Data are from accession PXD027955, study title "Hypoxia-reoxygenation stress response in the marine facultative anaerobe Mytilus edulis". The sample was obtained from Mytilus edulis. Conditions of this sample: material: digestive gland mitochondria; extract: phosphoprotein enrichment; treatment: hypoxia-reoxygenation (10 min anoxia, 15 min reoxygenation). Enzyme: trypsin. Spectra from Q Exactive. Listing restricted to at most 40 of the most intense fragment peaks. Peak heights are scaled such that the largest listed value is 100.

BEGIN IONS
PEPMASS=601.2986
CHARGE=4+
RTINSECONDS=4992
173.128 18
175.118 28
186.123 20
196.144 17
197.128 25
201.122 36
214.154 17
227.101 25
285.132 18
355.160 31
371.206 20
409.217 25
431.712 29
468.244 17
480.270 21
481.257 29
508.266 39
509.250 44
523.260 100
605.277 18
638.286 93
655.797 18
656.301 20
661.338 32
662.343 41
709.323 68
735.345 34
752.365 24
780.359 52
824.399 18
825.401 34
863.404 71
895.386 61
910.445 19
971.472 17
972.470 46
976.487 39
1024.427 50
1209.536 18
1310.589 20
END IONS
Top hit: QLFHPEQLVTGKEDAAN[+0.9840]NYAR
Chance of being right: 98%
Share of listed intensity explained: 78%
Bond coverage: 11 of 20
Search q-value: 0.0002
Measured neutral mass: 2401.165 Da
Order taken from the database: Q1-E6, Q7-V9, G11-K12, Y19-A20
Explained peaks:
ion	m/z
internal-VT-CO	173.128
y1+	175.118
internal-GK	186.123
internal-VT	201.122
a2+	214.154
internal-PE	227.101
internal-FH	285.132
internal-PEQ	355.160
b3-H2O+	371.206
y3+	409.217
b7-H2O++	431.712
internal-PEQL	468.244
b4-H2O+	508.266
b4-NH3+	509.250
y4+	523.260
y11++	605.277
y5+	638.286
y12++	655.797
y12++ iso1	656.301
y6+	709.323
b6-NH3+	735.345
b6+	752.365
y7+	780.359
b7-NH3+	863.404
y8+	895.386
b8-NH3+	976.487
y9+	1024.427
y11+	1209.536
y12+	1310.589